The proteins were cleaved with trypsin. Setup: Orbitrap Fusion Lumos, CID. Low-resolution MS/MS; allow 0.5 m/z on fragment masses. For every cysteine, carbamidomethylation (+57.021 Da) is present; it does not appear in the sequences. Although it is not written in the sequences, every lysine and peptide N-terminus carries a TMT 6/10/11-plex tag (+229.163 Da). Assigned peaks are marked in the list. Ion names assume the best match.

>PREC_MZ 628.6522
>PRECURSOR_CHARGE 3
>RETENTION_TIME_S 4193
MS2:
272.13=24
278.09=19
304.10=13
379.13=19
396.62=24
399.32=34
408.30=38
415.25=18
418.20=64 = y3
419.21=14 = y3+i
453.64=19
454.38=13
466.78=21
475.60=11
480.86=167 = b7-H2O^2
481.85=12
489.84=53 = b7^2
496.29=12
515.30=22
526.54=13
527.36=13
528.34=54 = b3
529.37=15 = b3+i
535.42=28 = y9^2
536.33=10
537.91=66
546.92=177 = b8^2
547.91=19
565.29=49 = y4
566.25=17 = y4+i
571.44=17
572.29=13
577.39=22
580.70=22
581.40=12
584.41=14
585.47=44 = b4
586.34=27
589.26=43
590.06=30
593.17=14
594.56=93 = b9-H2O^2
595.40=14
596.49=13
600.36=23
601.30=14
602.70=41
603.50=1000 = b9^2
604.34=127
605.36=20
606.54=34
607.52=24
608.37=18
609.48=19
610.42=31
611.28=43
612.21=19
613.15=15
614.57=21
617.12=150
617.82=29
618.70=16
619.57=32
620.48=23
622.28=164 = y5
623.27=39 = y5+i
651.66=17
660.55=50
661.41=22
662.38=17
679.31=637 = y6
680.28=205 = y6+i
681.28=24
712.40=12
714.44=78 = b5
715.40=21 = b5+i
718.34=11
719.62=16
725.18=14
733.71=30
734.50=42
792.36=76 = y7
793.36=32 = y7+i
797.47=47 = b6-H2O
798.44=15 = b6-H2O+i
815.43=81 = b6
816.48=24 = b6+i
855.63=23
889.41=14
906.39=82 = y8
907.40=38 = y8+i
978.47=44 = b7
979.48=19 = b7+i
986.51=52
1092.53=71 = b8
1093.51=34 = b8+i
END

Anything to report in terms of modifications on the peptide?
No modifications to list.

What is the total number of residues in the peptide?
Length: 15 residues.

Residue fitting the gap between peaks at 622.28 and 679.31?
For a gap of 57.03, the match is glycine (G), with residue mass 57.02.

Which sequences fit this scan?
GQIGETYNIGGFNER, almost certain

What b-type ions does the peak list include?
b3, b4, b5, b6, b7, b8 and b9.

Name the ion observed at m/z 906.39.
m/z 906.39 is labelled y8, which refers to the last 8 residues (NIGGFNER), charge 1+.